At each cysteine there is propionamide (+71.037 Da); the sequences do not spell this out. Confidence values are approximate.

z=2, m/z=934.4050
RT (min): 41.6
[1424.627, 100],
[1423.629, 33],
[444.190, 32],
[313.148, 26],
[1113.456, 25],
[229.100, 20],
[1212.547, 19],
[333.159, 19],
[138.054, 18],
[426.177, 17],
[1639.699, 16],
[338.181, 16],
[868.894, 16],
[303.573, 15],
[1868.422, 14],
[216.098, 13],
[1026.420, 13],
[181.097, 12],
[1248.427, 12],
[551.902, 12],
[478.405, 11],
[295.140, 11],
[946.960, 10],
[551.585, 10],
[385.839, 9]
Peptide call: MPSQPDVSSDEDIQ[+0.9840]YR
Probability: 0.85
Also possible: anything else (0.15)
Mods: deamidation on Q14
Chemical formula: C77H118N20O32S
Theoretical neutral mass: 1866.7942 Da
Mass error: +0.7 ppm
Share of listed intensity explained: 65%
Bonds covered: 7 of 15
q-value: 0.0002
Neutral mass: 1866.795 Da
Order not shown by the fragments: S3-Q4, P5-D6, S9-Q14, Y15-R16
Assignments: 338.181 -> y2+, 1026.420 -> y8+, 1113.456 -> y9+, 1212.547 -> y10+, 1424.627 -> y12+, 1639.699 -> y14+, 868.894 -> y15++, 229.100 -> b2+, 444.190 -> b4+, 426.177 -> b4-H2O+, 216.098 -> int(SQ), 295.140 -> int(PSQ-H2O), 313.148 -> int(PSQ)

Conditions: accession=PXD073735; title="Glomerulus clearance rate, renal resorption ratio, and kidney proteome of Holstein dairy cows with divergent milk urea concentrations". The sample was sourced from Bos taurus. Sample conditions: strain: German Holstein; material: kidney cortex and medulla; medium: total mixed ration, 15% crude protein. Protease: trypsin. Spectra were acquired on Q Exactive HF.